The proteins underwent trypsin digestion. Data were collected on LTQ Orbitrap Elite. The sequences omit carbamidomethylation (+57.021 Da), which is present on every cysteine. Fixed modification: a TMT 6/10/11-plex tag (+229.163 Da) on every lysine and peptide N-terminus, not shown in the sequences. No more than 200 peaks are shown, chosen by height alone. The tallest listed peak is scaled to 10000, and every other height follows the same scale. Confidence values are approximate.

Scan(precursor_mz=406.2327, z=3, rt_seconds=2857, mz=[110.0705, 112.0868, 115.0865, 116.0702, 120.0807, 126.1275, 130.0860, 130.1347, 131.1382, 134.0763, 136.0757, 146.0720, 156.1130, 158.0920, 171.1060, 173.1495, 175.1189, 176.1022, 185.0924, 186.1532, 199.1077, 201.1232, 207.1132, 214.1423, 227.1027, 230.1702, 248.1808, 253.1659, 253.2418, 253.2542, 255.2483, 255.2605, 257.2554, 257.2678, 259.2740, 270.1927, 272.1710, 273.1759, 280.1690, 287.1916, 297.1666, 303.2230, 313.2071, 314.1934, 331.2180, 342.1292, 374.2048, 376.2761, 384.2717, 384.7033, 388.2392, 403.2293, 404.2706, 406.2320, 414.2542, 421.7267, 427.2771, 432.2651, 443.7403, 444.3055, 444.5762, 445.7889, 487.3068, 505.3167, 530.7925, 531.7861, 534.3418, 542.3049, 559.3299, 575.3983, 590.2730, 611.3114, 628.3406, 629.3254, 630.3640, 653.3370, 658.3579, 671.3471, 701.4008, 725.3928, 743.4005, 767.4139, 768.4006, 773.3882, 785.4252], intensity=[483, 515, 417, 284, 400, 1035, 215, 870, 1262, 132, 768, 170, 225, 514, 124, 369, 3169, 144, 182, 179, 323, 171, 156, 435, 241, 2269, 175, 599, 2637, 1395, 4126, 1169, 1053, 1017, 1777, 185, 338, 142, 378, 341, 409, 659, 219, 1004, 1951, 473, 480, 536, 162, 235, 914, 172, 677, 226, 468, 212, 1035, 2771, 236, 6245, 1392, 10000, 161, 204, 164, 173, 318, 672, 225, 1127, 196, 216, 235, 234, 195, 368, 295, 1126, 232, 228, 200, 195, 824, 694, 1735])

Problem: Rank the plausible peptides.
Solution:
* TTPEDLRR (high)

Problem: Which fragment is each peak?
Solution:
175.1189  y1
444.3055  y3
559.3299  y4
280.1690  y4++
785.4252  y6
443.7403  y7++
331.2180  b1
432.2651  b2
658.3579  b4
773.3882  b5
158.0920  y1-NH3
313.2071  y2-H2O
314.1934  y2-NH3
427.2771  y3-NH3
214.1423  y3-NH3++
542.3049  y4-NH3
671.3471  y5-NH3
767.4139  y6-H2O
768.4006  y6-NH3
384.7033  y6-NH3++
414.2542  b2-H2O
303.2230  a1
404.2706  a2
630.3640  a4
406.2320  p+++
342.1292  internal PED
611.3114  internal PEDLR
112.0868  R-NH3 immonium
230.1702  cleaved tag
126.1275  reporter ion
130.1347  reporter ion
131.1382  reporter ion

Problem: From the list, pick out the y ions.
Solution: y1, y3, y4, y6 and y7.

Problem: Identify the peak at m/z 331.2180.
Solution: That peak, m/z 331.2180, is b1: the first residue (T), charge 1+.

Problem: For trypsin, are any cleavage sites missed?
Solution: Number missed: 1, directly after R7.

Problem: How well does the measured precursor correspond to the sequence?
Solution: Compared with the calculated m/z (406.2331), the error amounts to -1.0 ppm.